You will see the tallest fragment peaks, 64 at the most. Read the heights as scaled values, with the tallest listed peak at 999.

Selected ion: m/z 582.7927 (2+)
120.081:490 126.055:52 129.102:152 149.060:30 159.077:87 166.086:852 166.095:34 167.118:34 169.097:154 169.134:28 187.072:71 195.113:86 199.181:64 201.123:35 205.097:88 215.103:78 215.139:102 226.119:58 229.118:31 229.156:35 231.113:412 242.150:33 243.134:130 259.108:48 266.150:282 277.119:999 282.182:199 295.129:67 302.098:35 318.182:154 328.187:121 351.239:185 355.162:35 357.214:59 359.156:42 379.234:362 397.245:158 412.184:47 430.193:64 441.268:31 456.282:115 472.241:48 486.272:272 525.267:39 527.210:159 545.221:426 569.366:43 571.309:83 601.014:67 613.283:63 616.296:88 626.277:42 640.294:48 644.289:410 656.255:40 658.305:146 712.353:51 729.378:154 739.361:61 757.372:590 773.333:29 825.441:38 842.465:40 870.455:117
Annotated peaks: y2-H2O 277.119 | y1 166.086 | b7 757.372 | immonium F 120.081 | b5 545.221 | b6 644.289 | b5-H2O 527.210 | a7 729.378 | IE internal 243.134 | DVL internal 328.187 | b8 870.455 | KDVL internal 456.282 | IE-CO internal 215.139 | a6 616.296 | a2 159.077 | DV internal 215.103 | b2 187.072 | y2 295.129 | b4 430.193 | b7-H2O 739.361 | b4-H2O 412.184 | b6-H2O 626.277 | DKD internal 359.156 | a8 842.465 | b3 302.098 | DVLI internal 441.268
Proposed sequence: DADKDVLIEF (99%)
Modifications: none | Formula: C52H81N11O19 | Error: -0.1 ppm | Explained intensity: 59% | Cleavages seen: 8 of 9 | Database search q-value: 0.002 | Species: Caenorhabditis elegans | Termini: one end was not made by the enzyme | Order taken from the database: D1-A2

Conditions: Organism of origin: Caenorhabditis elegans. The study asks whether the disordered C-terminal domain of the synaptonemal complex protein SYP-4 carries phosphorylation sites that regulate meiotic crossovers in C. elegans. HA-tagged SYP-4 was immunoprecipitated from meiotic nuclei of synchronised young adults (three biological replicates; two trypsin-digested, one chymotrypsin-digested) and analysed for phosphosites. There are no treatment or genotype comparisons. Conditions of this sample: strain: syp-4::ha(ie29); gfp::cosa-1(meIs8); genotype: HA-tagged SYP-4, GFP-tagged COSA-1; material: meiotic nuclei from germline; time: young adult (48 hours after L1); medium: peptone-enriched nematode growth medium with E. coli OP50; treatment: bait: anti-HA antibody (SYP-4::HA); extract: anti-HA immunoprecipitation, in-gel digestion. Enzyme: chymotrypsin.